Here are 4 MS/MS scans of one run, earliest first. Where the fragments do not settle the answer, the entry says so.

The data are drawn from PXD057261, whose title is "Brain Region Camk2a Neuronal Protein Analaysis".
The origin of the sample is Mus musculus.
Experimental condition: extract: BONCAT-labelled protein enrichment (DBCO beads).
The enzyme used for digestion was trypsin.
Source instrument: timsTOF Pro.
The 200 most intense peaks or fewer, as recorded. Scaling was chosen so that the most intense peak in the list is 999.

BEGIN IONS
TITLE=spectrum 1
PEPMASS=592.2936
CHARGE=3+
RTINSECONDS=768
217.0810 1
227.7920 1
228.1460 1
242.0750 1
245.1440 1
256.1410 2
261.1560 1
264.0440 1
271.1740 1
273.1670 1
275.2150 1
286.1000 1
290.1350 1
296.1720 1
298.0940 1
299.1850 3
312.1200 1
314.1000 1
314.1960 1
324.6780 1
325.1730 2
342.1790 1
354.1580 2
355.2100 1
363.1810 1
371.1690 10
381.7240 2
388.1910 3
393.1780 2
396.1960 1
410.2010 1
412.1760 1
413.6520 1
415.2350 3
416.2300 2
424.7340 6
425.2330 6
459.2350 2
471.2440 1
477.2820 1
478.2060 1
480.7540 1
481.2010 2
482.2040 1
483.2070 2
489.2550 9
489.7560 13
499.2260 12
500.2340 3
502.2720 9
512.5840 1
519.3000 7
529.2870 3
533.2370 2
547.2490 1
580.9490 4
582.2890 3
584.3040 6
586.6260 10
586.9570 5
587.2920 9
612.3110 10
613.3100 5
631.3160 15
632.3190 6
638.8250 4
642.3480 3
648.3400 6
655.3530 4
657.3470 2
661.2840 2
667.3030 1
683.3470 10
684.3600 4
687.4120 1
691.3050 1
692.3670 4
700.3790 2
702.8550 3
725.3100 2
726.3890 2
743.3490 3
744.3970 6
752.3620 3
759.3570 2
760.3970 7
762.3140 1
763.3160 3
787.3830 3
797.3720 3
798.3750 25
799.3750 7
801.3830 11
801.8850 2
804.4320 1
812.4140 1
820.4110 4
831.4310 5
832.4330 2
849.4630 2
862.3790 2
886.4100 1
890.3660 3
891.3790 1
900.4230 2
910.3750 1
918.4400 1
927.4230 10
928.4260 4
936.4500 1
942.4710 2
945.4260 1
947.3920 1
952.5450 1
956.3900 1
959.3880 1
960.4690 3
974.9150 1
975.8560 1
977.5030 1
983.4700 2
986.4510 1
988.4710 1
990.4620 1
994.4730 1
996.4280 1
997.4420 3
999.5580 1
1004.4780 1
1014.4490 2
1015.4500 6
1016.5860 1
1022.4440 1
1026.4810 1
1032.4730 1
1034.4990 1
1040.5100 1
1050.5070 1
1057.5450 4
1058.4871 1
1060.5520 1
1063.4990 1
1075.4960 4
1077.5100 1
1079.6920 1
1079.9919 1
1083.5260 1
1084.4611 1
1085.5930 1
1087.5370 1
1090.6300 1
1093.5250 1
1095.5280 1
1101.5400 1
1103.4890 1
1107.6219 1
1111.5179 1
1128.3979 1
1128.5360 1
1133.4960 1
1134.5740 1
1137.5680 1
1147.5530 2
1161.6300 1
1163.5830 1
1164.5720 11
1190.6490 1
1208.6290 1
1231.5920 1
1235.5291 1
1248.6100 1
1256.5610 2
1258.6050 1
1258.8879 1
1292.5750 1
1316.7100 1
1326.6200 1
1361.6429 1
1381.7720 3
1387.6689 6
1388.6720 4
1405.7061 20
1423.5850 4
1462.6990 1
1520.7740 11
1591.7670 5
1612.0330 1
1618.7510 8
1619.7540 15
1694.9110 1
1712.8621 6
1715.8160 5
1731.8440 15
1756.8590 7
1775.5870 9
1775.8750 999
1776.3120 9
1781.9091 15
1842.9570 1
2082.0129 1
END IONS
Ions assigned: 519.3000 y4, 648.3400 y5, 324.6780 y5++, 424.7340 y7++, 977.5030 y8, 489.2550 y8++, 1163.5830 y10, 582.2890 y10++, 638.8250 y11++, 702.8550 y12++, 256.1410 b2, 371.1690 b3, 499.2260 b4, 612.3110 b5, 683.3470 b6, 342.1790 b6++, 798.3750 b7, 927.4230 b8, 1014.4490 b9, 1256.5610 b11, 314.1960 y2-NH3, 415.2350 y3-NH3, 502.2720 y4-NH3, 631.3160 y5-NH3, 744.3970 y6-NH3, 831.4310 y7-NH3, 960.4690 y8-NH3, 1075.4960 y9-NH3, 1387.6689 y12-NH3, 787.3830 y14-NH3++, 910.3750 b8-NH3, 996.4280 b9-H2O, 997.4420 b9-NH3, 228.1460 a2, 655.3530 a6, 986.4510 a9, 586.6260 precursor-NH3+++, 425.2330 y7++ M+1, 500.2340 b4 M+1, 586.9570 precursor-NH3+++ M+1, 587.2920 precursor-NH3+++ M+2, 613.3100 b5 M+1, 632.3190 y5-NH3 M+1, 799.3750 b7 M+1, 832.4330 y7-NH3 M+1, 928.4260 b8 M+1, 1388.6720 y12-NH3 M+1
Best hit: [Formyl]-RADQLADESLESTRR (prob. 0.35); else something else (prob. 0.65)

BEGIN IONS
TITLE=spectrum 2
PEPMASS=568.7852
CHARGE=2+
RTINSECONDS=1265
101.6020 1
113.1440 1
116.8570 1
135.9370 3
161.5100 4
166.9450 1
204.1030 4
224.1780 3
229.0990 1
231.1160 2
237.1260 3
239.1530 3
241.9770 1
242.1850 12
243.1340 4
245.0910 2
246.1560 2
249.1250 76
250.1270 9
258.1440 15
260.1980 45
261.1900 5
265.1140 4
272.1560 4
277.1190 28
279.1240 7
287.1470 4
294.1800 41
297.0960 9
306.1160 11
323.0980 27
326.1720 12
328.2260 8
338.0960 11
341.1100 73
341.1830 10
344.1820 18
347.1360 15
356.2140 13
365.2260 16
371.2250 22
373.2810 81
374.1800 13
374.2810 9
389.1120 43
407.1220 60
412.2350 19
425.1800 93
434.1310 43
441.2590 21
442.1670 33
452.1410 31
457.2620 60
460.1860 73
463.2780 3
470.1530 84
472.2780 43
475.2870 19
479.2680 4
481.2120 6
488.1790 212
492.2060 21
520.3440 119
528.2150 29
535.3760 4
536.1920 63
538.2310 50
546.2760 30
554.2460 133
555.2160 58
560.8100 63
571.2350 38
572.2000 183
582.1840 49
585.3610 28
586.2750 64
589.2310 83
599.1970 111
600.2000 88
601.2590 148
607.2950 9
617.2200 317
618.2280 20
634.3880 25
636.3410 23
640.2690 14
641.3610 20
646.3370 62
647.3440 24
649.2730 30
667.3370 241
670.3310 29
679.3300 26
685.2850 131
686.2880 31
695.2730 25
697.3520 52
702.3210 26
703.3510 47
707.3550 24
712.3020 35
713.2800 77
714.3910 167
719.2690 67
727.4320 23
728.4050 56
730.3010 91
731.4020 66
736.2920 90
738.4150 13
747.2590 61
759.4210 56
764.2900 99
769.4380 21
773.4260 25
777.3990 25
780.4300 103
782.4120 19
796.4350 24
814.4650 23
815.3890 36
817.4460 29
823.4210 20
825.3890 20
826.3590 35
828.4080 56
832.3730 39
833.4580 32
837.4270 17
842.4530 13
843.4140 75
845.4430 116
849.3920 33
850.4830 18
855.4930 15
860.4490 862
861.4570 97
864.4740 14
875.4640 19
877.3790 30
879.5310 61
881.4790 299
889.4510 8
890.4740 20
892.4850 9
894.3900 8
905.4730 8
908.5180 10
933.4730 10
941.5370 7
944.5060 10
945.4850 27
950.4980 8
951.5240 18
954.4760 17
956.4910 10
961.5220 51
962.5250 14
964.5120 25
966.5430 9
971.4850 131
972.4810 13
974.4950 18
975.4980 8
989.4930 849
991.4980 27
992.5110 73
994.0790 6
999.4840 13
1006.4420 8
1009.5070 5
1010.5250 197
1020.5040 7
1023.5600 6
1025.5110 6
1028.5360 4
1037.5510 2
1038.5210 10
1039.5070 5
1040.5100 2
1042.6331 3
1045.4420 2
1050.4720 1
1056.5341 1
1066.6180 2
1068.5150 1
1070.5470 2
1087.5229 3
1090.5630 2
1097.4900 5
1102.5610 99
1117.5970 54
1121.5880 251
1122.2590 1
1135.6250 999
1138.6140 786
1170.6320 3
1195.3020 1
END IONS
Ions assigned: 260.1980 y2, 373.2810 y3, 520.3440 y4, 634.3880 y5, 860.4490 y7, 989.4930 y8, 277.1190 b2, 617.2200 b5, 764.2900 b6, 877.3790 b7, 242.1850 y2-H2O, 842.4530 y7-H2O, 843.4140 y7-NH3, 971.4850 y8-H2O, 747.2590 b6-NH3, 249.1250 a2, 736.2920 a6, 323.0980 D[Dehydrated]EN-H2O internal, 341.1100 D[Dehydrated]EN internal, 470.1530 ED[Dehydrated]EN internal, 488.1790 D[Dehydrated]ENF internal, 250.1270 a2 M+1, 374.2810 y3 M+1, 618.2280 b5 M+1, 861.4570 y7 M+1, 972.4810 y8-H2O M+1
Best hit: FED[Dehydrated]ENFILK (prob. 0.50); else FEDE[Dehydrated]NFILK (prob. 0.40)

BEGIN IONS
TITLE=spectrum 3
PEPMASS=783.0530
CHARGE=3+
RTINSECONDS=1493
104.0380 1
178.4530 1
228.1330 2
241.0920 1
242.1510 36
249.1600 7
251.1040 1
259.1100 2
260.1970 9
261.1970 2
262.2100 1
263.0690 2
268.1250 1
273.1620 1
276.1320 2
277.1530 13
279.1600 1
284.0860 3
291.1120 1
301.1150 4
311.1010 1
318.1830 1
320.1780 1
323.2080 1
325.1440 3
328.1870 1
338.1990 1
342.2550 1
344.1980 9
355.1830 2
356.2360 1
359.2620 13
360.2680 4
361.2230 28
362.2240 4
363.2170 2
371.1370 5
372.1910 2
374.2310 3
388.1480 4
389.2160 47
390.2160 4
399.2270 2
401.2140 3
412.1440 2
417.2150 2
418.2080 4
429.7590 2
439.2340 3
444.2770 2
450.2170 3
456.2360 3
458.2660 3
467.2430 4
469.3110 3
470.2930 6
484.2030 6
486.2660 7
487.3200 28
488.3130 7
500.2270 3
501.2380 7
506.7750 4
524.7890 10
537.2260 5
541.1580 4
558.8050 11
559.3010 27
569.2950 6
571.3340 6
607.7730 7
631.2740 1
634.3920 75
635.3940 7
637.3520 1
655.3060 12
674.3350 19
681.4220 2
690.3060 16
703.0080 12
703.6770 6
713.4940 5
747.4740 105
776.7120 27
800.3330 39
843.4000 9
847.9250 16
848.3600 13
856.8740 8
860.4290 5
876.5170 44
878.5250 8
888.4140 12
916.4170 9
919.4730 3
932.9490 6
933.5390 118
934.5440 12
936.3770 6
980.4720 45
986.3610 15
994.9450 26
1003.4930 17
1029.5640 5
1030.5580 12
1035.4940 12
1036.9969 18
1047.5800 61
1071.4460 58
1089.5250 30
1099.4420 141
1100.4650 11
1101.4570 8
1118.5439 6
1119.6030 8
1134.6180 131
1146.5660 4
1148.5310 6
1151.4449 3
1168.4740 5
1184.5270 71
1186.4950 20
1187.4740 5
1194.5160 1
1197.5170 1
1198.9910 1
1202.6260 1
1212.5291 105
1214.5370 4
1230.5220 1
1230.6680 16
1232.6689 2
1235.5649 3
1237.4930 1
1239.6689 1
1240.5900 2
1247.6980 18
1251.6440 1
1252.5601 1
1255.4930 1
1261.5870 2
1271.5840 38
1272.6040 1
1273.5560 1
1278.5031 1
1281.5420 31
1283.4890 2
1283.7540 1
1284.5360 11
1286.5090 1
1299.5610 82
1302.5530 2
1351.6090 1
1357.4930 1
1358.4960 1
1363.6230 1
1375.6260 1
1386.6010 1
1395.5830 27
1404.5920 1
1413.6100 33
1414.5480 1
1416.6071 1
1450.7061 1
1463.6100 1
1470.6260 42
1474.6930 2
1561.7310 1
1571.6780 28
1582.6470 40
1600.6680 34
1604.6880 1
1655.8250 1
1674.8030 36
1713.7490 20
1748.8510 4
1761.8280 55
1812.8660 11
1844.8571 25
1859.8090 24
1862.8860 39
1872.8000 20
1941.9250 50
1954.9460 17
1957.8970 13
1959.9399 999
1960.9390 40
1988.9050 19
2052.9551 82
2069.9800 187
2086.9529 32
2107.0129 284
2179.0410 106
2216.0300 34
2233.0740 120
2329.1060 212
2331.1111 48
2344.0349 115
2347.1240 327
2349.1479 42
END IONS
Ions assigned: no assignments
Best hit: unidentified

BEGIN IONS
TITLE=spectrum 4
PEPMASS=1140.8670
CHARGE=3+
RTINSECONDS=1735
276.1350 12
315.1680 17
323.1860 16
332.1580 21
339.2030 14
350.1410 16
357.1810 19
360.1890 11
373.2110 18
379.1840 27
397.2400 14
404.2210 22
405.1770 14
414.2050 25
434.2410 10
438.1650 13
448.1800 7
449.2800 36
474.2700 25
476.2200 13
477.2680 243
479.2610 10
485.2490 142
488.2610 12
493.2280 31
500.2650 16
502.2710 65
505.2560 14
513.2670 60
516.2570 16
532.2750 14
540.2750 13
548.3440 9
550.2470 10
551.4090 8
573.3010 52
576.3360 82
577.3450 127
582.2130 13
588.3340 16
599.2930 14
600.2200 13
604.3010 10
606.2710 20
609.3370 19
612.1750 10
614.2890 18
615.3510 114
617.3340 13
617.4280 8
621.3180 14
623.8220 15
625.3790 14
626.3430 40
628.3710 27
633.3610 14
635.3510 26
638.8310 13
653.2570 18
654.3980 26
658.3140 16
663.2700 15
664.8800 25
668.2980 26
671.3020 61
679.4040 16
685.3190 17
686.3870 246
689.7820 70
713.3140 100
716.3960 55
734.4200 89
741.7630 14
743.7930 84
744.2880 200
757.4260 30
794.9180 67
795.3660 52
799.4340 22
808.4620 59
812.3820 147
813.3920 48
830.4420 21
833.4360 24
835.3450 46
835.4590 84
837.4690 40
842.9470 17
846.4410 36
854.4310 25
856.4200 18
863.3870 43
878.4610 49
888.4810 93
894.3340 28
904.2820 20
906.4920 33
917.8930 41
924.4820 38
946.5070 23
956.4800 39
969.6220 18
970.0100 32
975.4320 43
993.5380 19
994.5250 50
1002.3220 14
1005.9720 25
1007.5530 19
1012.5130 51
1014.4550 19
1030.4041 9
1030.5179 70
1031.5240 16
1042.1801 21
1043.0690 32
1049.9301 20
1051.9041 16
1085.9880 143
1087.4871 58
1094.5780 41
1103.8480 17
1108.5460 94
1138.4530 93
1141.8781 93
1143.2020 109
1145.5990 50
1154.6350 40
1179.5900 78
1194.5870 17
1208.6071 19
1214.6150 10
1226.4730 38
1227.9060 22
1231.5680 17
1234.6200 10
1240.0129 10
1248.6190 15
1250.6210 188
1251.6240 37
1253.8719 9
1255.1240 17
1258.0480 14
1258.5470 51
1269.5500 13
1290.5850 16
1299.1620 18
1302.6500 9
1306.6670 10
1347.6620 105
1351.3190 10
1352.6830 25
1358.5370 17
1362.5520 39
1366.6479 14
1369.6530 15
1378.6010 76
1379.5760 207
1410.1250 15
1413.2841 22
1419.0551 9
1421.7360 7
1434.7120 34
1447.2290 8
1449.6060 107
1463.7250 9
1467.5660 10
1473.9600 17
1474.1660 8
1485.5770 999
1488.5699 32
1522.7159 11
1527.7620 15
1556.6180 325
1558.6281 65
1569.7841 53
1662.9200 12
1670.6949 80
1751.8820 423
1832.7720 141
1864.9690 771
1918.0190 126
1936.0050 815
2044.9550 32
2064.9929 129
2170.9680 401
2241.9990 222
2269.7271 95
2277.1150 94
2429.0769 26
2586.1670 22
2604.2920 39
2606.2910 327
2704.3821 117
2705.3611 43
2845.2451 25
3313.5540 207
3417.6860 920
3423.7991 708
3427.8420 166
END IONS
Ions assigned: 485.2490 y3, 614.2890 y4, 671.3020 y5, 1485.5770 y12, 1556.6180 y13, 835.3450 y14++, 1832.7720 y15, 2170.9680 y18, 1085.9880 y18++, 2241.9990 y19, 1258.0480 y22++, 2586.1670 y23, 2845.2451 y26, 477.2680 b4, 576.3360 b5, 734.4200 b7, 835.4590 b8, 906.4920 b9, 993.5380 b10, 1108.5460 b11, 1179.5900 b12, 1250.6210 b13, 1347.6620 b14, 1751.8820 b17, 1864.9690 b18, 1936.0050 b19, 1467.5660 y12-H2O, 360.1890 b3-H2O, 716.3960 b7-H2O, 888.4810 b9-H2O, 1918.0190 b19-H2O, 548.3440 a5, 332.1580 APY internal, 339.2030 PLQ internal, 405.1770 PYSG internal, 615.3510 PLQYL internal, 686.3870 PLQYLA internal, 1251.6240 b13 M+1
Best hit: YTIVVSATASDAAPLQYLAPYSGC[Carbamidomethyl]SM[Dioxidation]GEYFR (prob. 0.90)
Precursor mass error: +3.0 ppm